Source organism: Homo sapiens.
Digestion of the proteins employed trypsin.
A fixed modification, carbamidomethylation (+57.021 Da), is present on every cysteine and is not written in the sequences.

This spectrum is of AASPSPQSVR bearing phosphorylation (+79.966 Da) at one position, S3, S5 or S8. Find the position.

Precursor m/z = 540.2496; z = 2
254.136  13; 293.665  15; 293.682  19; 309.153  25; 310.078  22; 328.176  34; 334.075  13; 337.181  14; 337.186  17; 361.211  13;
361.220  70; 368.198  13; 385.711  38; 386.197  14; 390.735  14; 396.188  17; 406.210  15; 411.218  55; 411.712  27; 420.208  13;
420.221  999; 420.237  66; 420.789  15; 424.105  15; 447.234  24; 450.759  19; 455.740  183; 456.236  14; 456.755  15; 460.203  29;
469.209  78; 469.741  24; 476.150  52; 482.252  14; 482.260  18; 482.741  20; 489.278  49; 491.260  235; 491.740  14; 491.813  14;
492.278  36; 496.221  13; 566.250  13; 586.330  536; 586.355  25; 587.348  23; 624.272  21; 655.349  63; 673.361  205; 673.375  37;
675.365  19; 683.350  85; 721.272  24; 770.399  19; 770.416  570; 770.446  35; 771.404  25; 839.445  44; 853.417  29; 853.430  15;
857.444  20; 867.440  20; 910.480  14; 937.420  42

S3 is the site: AAS(+79.97)PSPQSVR. Placement on S3 fits y7(2+) at 385.711, y6 at 673.361 and y7 at 770.416; placement on S5 does not. Supporting ion data: y5 at 586.330, y6 at 673.361 and y7 at 770.416. Fit: S3, not S8.

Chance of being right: 0.99
Interpreted peaks: 293.665: y5(2+) | 309.153: b4-H3PO4 | 310.078: b3 | 328.176: y6-H2O(2+) | 337.186: y6(2+) | 361.220: y3 | 385.711: y7(2+) | 396.188: b5-H3PO4 | 420.221: y8-H3PO4(2+) | 455.740: y9-H3PO4(2+) | 460.203: y8-H2O(2+) | 469.209: y8(2+) | 476.150: b5-H2O | 489.278: y4 | 491.260: precursor-H3PO4(2+) | 496.221: y9-NH3(2+) | 586.330: y5 | 655.349: y6-H2O | 673.361: y6 | 770.416: y7 | 839.445: y8-H3PO4 | 910.480: y9-H3PO4 | 937.420: y8